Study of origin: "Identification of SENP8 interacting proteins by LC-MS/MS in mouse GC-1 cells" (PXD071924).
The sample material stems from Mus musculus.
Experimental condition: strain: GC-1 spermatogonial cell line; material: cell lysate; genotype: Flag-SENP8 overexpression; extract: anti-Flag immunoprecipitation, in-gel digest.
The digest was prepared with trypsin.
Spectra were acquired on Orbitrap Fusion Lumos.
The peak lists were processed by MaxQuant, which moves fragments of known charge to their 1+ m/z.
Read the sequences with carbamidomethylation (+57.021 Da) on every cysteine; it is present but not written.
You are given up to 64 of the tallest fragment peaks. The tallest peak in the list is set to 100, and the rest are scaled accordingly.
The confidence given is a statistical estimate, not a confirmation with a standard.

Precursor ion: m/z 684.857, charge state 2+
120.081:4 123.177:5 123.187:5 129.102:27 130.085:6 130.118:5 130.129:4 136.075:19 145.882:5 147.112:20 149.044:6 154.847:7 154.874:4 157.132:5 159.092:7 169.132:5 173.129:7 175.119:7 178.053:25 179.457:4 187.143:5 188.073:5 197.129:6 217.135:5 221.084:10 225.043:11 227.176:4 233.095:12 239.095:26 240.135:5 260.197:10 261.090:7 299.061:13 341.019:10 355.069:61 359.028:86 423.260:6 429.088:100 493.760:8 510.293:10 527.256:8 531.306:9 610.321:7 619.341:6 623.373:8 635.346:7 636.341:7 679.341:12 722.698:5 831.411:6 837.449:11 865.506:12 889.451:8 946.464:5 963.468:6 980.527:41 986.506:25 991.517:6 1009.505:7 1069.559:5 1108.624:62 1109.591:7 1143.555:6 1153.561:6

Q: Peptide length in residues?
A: Its length is 11 residues.

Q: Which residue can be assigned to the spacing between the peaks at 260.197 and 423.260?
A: Delta = 163.063; match: tyrosine (Y) (residue mass 163.063).

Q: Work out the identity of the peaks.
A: 147.112 -> y1+, 260.197 -> y2+, 423.260 -> y3+, 510.293 -> y4+, 623.373 -> y5+, 865.506 -> y7+, 980.527 -> y8+, 1108.624 -> y9+, 619.341 -> y10++, 261.090 -> b2+, 946.464 -> b8+, 129.102 -> y1-H2O+, 130.085 -> y1-NH3+, 233.095 -> a2+, 136.075 -> imm. Y

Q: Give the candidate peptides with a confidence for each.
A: MEKDELLSYIK
Confidence: 0.99

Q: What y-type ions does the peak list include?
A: y1, y2, y3, y4, y5, y7, y8, y9 and y10.